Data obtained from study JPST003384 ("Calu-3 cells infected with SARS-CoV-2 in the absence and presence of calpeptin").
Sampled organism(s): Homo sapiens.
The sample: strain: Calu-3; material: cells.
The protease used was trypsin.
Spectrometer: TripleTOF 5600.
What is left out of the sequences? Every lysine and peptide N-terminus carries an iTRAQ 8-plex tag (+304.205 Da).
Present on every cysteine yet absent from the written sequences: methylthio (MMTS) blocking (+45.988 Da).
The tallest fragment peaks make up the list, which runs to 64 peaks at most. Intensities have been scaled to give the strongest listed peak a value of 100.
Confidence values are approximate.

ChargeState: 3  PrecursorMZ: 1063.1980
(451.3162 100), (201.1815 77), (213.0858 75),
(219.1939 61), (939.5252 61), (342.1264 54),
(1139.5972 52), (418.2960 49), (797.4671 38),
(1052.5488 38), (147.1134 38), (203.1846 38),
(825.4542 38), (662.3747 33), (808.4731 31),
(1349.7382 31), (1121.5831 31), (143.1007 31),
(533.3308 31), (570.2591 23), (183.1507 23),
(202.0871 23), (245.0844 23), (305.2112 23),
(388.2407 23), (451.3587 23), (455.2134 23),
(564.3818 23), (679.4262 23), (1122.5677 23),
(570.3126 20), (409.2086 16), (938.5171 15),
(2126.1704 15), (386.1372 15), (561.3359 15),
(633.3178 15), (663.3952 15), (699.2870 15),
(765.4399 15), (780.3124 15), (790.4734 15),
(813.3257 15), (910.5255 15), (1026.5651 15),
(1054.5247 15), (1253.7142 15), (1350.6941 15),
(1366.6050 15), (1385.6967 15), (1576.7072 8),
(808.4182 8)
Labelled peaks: 451.3162 = y1; 679.4262 = y3; 808.4731 = y4; 939.5252 = y5; 418.2960 = b1; 533.3308 = b2; 662.3747 = b3; 938.5171 = b5; 1052.5488 = b6; 1139.5972 = b7; 1349.7382 = b9; 790.4734 = y4-H2O; 1121.5831 = b7-H2O; 1122.5677 = b7-NH3; 910.5255 = a5; 455.2134 = LPDE internal; 699.2870 = PDEIDE internal; 305.2112 = whole tag
Hits:
1) LDEYLNSPLPDEIDENSMEDIK, 99%
Modifications: only the fixed ones
Chemical formula: C124[13C]14H219N31[15N]2O50S
Monoisotopic mass: 3186.5740 Da
Intensity explained: 41%
Cleavages seen: 11 of 21
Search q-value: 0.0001
Protein: Chloride intracellular channel protein 4 (CLIC4, Q9Y696)
Residues: 151-172
Precursor neutral mass: 3186.572 Da